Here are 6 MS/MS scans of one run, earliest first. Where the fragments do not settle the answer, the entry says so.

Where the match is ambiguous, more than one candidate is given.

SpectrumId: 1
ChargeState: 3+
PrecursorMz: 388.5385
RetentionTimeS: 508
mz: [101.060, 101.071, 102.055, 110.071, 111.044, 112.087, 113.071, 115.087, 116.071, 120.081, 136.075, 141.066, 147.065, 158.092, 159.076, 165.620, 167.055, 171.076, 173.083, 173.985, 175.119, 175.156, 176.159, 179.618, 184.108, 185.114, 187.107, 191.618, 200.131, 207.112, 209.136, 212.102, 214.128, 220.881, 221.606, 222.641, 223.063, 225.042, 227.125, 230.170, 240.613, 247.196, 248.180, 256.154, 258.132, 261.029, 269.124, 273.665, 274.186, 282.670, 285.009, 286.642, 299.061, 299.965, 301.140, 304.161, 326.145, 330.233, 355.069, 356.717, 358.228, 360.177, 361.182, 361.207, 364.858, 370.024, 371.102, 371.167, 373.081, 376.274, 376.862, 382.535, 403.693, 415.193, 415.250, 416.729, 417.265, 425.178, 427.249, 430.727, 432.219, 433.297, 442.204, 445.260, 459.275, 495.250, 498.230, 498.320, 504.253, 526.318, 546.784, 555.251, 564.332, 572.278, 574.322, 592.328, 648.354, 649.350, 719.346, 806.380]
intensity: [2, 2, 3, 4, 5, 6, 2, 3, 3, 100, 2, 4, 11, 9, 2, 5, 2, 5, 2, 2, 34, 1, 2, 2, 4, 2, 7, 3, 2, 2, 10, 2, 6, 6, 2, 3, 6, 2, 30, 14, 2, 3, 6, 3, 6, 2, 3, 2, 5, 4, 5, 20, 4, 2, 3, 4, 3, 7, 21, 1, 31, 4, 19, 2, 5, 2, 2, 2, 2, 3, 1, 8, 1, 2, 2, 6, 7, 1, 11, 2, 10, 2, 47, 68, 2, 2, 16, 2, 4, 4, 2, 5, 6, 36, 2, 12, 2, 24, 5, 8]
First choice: (tmt)-ASAMEAQAR
P(correct): 0.35
Close rivals: none in contention
Peak annotations: 175.119 (y1), 445.260 (y4), 459.275 (b3), 719.346 (b5), 158.092 (y1-NH3), 382.535 (parent-H2O^3), 101.071 (Imm-Q), 102.055 (Imm-E), 112.087 (Imm-R-NH3), 230.170 (tag ion)

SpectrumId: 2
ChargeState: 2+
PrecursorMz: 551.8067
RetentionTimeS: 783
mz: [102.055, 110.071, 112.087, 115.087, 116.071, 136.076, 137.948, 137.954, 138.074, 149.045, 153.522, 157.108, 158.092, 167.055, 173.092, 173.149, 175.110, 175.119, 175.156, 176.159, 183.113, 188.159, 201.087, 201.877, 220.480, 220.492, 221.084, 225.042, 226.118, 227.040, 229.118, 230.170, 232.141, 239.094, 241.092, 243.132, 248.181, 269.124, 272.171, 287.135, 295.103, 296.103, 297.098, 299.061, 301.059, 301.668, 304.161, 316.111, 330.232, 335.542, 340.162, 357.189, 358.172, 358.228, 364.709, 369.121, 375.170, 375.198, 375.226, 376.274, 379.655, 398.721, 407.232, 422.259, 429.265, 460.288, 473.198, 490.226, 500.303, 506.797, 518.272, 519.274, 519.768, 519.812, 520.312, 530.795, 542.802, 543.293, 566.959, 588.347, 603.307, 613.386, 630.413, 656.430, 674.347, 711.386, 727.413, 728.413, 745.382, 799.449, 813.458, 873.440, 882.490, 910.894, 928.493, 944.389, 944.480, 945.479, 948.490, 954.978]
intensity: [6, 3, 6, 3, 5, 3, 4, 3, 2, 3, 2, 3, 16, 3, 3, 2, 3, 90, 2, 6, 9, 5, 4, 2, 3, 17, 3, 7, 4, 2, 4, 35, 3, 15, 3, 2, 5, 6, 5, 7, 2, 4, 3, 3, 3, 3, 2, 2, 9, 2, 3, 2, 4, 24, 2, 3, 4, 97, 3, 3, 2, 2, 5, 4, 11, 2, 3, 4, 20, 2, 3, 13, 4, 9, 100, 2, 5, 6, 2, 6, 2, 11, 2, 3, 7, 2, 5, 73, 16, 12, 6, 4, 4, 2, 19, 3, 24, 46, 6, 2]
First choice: (tmt)-QAALDAER
P(correct): 0.99
Close rivals: none in contention
Peak annotations: 175.119 (y1), 304.161 (y2), 375.198 (y3), 490.226 (y4), 603.307 (y5), 674.347 (y6), 745.382 (y7), 358.228 (b1), 429.265 (b2), 500.303 (b3), 613.386 (b4), 728.413 (b5), 799.449 (b6), 928.493 (b7), 157.108 (y1-H2O), 158.092 (y1-NH3), 287.135 (y2-NH3), 357.189 (y3-H2O), 358.172 (y3-NH3), 473.198 (y4-NH3), 711.386 (b5-NH3), 330.232 (a1), 542.802 (parent-H2O^2), 543.293 (parent-NH3^2), 173.092 (AE-CO internal), 201.087 (AE internal), 229.118 (LD internal), 316.111 (DAE internal), 102.055 (Imm-E), 112.087 (Imm-R-NH3), 230.170 (tag ion)

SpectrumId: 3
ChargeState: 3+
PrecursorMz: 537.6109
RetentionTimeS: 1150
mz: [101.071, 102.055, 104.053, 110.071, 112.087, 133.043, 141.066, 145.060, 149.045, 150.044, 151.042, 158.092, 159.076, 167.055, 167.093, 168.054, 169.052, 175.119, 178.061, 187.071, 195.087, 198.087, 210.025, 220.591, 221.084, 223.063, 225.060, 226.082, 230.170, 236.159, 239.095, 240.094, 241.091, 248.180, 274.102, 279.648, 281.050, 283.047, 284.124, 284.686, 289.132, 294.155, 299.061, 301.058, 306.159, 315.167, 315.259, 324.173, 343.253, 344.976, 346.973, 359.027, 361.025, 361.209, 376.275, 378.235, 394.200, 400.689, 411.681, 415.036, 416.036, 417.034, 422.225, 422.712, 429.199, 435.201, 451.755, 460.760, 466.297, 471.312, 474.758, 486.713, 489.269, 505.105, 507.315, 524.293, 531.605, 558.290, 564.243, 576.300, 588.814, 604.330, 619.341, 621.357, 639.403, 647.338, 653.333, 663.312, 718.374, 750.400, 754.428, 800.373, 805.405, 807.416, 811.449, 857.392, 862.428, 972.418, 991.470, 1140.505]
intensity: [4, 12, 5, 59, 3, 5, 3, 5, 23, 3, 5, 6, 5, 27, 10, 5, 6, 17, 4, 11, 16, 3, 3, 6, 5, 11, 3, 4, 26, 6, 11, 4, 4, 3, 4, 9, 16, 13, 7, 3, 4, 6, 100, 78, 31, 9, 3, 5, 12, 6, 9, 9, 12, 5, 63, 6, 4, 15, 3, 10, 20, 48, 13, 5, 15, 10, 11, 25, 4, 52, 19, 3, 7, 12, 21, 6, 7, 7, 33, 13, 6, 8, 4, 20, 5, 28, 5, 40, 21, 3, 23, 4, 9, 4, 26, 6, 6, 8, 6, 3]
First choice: (tmt)-LQPADGHVEEMR
P(correct): 0.99
Close rivals: none in contention
Peak annotations: 175.119 (y1), 306.159 (y2), 435.201 (y3), 564.243 (y4), 663.312 (y5), 800.373 (y6), 400.689 (y6^2), 857.392 (y7), 429.199 (y7^2), 972.418 (y8), 486.713 (y8^2), 1140.505 (y10), 343.253 (b1), 471.312 (b2), 639.403 (b4), 754.428 (b5), 811.449 (b6), 474.758 (b7^2), 524.293 (b8^2), 588.814 (b9^2), 653.333 (b10^2), 158.092 (y1-NH3), 289.132 (y2-NH3), 315.259 (a1), 531.605 (parent-H2O^3), 284.124 (PAD internal), 294.155 (GHV internal), 101.071 (Imm-Q), 102.055 (Imm-E), 104.053 (Imm-M), 110.071 (Imm-H), 112.087 (Imm-R-NH3), 230.170 (tag ion)

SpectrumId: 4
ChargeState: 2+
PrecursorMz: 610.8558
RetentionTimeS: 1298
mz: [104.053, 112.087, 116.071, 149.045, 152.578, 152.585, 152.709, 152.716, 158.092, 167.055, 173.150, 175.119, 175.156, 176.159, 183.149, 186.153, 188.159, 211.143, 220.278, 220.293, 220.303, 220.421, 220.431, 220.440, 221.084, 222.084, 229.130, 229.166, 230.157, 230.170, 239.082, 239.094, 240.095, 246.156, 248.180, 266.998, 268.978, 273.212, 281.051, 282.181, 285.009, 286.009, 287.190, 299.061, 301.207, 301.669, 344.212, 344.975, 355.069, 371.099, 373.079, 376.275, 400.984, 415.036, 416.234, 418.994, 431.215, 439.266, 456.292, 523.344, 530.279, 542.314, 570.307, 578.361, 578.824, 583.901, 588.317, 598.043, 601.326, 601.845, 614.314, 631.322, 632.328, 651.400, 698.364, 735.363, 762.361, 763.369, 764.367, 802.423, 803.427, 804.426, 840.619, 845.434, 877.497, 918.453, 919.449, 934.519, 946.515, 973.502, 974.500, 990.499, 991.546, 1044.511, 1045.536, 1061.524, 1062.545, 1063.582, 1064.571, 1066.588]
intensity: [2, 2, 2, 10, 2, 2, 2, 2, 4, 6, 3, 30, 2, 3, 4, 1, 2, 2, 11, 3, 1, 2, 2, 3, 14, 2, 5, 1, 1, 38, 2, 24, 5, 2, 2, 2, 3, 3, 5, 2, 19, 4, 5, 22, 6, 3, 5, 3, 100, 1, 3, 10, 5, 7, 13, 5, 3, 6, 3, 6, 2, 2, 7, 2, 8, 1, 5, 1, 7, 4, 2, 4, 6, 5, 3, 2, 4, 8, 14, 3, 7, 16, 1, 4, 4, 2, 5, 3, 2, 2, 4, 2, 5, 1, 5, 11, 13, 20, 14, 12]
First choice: (tmt)-GGPEQFK(tmt)
P(correct): 0.90
Close rivals: none in contention
Peak annotations: 376.275 (y1), 523.344 (y2), 651.400 (y3), 877.497 (y5), 934.519 (y6), 287.190 (b1), 344.212 (b2), 570.307 (b4), 698.364 (b5), 845.434 (b6), 542.314 (a4), 601.845 (parent-H2O^2), 230.170 (tag ion)
Probable co-eluting peptide: (tmt)-ADGGTMPLAR, charge 2, m/z 609.33; its peaks: 175.119 (y1), 246.156 (y2), 416.234 (b2), 456.292 (y4), 530.279 (b4), 631.322 (b5), 762.361 (b6), 802.423 (y8)

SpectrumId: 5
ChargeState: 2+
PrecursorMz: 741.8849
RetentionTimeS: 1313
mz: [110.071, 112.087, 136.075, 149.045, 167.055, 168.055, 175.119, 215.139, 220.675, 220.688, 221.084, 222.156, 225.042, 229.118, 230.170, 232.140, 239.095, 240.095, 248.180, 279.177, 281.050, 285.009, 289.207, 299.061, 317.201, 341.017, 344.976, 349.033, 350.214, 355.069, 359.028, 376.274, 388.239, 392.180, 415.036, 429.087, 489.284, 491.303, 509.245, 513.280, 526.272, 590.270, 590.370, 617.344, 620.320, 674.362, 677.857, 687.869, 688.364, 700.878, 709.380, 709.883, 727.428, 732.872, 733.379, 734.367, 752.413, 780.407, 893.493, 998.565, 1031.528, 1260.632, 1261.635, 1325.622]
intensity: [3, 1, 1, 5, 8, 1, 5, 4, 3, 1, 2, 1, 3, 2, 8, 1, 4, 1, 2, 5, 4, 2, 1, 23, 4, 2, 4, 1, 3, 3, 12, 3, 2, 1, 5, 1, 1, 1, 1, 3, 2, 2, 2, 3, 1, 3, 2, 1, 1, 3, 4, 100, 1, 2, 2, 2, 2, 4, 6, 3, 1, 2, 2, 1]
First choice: (tmt)-SATQYLPNM(ox)GR
P(correct): 0.90
Close rivals: none in contention
Peak annotations: 175.119 (y1), 232.140 (y2), 590.270 (y5), 317.201 (b1), 388.239 (b2), 489.284 (b3), 617.344 (b4), 780.407 (b5), 893.493 (b6), 526.272 (y5-CH4SO), 1031.528 (y9-CH4SO), 289.207 (a1), 752.413 (a5), 709.883 (parent-CH4SO^2), 732.872 (parent-H2O^2), 112.087 (Imm-R-NH3), 136.075 (Imm-Y), 230.170 (tag ion), 733.379 (parent-H2O^2 iso1)

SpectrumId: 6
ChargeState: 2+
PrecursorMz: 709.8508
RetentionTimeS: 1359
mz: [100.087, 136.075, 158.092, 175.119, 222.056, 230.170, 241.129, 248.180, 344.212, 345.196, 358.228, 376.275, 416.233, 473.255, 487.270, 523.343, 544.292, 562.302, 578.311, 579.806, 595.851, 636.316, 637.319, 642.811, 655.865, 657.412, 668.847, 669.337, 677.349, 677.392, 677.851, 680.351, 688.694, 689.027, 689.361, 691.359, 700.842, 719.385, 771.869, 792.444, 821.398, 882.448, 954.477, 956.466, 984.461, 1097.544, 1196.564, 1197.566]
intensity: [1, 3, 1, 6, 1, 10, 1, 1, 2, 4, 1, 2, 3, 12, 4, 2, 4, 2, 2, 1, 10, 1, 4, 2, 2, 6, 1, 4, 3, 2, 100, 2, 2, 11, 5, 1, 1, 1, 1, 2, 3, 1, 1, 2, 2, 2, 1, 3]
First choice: (tmt)-NEYGQYLM(ox)R
P(correct): 0.90
Close rivals: none in contention
Peak annotations: 175.119 (y1), 344.212 (b1), 473.255 (b2), 636.316 (b3), 821.398 (b5), 984.461 (b6), 1097.544 (b7), 158.092 (y1-NH3), 719.385 (y6-CH4SO), 882.448 (y7-CH4SO), 956.466 (a6), 677.851 (parent-CH4SO^2), 700.842 (parent-H2O^2), 136.075 (Imm-Y), 230.170 (tag ion)

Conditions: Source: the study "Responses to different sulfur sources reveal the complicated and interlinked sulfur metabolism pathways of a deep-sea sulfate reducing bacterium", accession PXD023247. Sample source (organism): Oceanidesulfovibrio marinus. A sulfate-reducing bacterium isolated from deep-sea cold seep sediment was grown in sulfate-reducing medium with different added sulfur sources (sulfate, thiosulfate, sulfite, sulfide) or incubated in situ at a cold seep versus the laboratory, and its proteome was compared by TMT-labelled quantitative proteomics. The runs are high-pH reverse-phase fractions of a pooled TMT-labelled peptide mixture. The sample: run type: fraction series; strain: CS1; material: cells. Digestion of the proteins employed trypsin. Tandem mass spectra were obtained on Q Exactive Plus by means of HCD fragmentation.